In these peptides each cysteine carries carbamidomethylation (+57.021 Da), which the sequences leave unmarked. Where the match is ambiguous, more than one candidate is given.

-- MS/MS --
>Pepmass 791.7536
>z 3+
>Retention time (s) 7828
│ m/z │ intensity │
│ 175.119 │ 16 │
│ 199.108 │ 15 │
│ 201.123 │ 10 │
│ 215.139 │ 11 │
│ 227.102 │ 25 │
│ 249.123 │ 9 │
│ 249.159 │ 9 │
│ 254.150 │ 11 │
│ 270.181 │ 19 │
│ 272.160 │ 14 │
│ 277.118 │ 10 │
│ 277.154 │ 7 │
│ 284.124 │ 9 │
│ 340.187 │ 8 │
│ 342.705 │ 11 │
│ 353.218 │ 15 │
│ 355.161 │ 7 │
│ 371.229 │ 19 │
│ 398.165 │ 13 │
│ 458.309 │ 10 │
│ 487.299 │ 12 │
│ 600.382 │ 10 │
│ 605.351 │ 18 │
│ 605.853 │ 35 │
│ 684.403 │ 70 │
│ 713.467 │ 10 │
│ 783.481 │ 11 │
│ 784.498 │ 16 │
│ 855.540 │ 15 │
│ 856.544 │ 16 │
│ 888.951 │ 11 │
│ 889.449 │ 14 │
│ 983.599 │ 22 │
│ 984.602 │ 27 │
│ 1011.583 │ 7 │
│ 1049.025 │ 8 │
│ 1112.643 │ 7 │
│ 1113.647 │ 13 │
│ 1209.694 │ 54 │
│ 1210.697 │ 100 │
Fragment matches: 175.119 = y1 | 458.309 = y4 | 684.403 = y6 | 342.705 = y6^2+ | 1011.583 = y9 | 277.154 = b2 | 249.159 = a2
Likeliest peptide: YLFETPELSPNADLVPELVAR (0.90)
Modifications: none; Chemical formula: C109H169N25O34; Monoisotopic mass: 2372.2264 Da; Error: +5.3 ppm; Share of listed intensity explained: 18%; Cleavages seen: 5 of 20; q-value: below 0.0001; Precursor neutral mass: 2372.239 Da
Likely also present: VGLTPEGAAALIAAGLR, 2+, precursor 790.46. Ions: 270.181 = b3 | 371.229 = b4 | 487.299 = y5 | 600.382 = y6 | 713.467 = y7 | 855.540 = y9 | 983.599 = y11 | 1112.643 = y12 | 1209.694 = y13

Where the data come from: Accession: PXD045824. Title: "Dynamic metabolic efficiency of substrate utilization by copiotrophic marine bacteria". The study's record names Alteromonas macleodii and Ruegeria pomeroyi DSS-3. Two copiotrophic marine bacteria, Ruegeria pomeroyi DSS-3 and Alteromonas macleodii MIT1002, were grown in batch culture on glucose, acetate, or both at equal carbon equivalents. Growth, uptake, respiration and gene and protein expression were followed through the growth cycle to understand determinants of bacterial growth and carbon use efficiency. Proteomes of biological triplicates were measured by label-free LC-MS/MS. Sample details: strain: DSS-3; material: cells; medium: glucose + acetate. The protease used was trypsin. Instrument of acquisition: Orbitrap Fusion.